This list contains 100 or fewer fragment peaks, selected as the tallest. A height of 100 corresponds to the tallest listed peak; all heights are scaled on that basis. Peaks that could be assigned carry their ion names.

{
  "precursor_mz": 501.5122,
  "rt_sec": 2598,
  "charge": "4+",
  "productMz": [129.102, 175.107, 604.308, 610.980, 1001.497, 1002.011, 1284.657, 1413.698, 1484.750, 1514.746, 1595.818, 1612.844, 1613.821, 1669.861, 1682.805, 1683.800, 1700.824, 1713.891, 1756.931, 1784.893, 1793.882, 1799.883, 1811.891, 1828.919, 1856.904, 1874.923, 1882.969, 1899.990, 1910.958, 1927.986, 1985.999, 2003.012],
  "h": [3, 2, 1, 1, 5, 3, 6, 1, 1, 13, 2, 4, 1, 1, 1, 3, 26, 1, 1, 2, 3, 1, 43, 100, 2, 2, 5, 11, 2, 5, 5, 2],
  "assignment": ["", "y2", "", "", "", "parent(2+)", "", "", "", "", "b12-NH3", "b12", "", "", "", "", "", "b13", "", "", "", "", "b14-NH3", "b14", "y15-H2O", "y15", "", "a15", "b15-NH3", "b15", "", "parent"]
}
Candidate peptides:
- KWTEYRVWVRAHTDVG 0.90
Modifications: none | Calculated mass: 2002.0173 Da | Precursor error: +1.2 ppm | Bonds covered: 5 of 15 | Organism: Bos taurus | Order not fixed by the main ion series: W2-H12

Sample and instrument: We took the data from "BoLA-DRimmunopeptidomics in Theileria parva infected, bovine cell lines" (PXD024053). The biological source of the sample is Bos taurus. Protease: none.